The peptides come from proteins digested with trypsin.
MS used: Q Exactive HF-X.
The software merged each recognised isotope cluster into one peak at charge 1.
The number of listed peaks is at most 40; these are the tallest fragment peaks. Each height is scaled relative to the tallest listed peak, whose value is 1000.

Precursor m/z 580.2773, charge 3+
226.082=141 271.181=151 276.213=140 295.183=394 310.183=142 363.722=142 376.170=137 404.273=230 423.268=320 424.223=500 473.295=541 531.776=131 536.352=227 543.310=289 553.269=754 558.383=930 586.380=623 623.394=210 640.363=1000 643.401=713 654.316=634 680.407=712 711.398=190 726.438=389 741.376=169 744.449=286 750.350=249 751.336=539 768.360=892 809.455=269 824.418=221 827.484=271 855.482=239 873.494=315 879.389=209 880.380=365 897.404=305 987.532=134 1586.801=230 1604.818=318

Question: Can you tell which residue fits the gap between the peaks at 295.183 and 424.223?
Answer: For a gap of 129.040, the match is glutamate (E), with residue mass 129.043.

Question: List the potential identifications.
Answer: R[Label:13C(6)]LQS[Phospho]IGTENTEENR[Label:13C(6)]
Confidence: 0.99
Alternatives: -

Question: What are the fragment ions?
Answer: y2 = 295.183 | y3 = 424.223 | y4 = 553.269 | y5 = 654.316 | y6 = 768.360 | y7 = 897.404 | b2 = 276.213 | b3 = 404.273 | b6 = 741.376 | y6-18 = 750.350 | y6-17 = 751.336 | y6-17^2+ = 376.170 | y7-18 = 879.389 | y7-17 = 880.380 | b4-98 = 473.295 | b5-98 = 586.380 | b6-98 = 643.401 | b7-98 = 744.449 | b7-18 = 824.418 | b8-98 = 873.494 | b9-98 = 987.532

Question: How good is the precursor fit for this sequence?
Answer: +0.9 ppm, based on a calculated m/z of 580.2768.

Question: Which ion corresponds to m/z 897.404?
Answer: m/z 897.404 = y7; the last 7 residues (ENTEENR), charge 1+.

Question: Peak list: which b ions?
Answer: b2, b3 and b6.

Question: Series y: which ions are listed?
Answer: y2, y3, y4, y5, y6 and y7.